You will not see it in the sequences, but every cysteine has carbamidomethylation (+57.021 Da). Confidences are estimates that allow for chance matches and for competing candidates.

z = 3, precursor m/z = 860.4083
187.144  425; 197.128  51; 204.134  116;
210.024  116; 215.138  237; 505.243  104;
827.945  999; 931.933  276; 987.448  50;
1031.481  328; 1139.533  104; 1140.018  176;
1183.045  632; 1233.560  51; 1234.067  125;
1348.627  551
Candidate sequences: {"LTSSEAQAEEGKPAYHFEVWDKG": "90%"}
Modifications: none; Molecular formula: C115H167N29O39; Precursor error: +2.1 ppm; Explained intensity: 70%; Bond coverage: 8 of 22; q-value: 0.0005; Protein: Dihydrofolate reductase (folA, Q88CP8); Location: 149-171; Species: Pseudomonas putida; Measured neutral mass: 2578.203 Da
Matched peaks: y21++ 1183.045; y11+ 1348.627; a2+ 187.144; y18++ 1031.481; y16++ 931.933; b2+ 215.138; y22++ iso1 1234.067; y2+ 204.134; y20++ 1139.533; y4+ 505.243; y22++ 1233.560; b2-H2O+ 197.128; y17-NH3++ 987.448

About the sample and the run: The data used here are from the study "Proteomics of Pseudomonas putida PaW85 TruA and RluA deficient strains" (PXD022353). The material is from Pseudomonas putida KT2440. Cells grown in M9 glucose + casamino acids to mid-log (OD580 ~1.0); whole-cell proteome trypsin digested; label-free LC-MS/MS on Agilent 1200 nanoLC with LTQ Orbitrap XL; MaxQuant/Perseus quantification. Sample details: strain: PaW85 (KT2440 isogenic); material: whole cells; genotype: rluA deletion; medium: M9 glucose + casamino acids; time: mid-log phase. Protease: trypsin. The measurements were made on LTQ Orbitrap XL.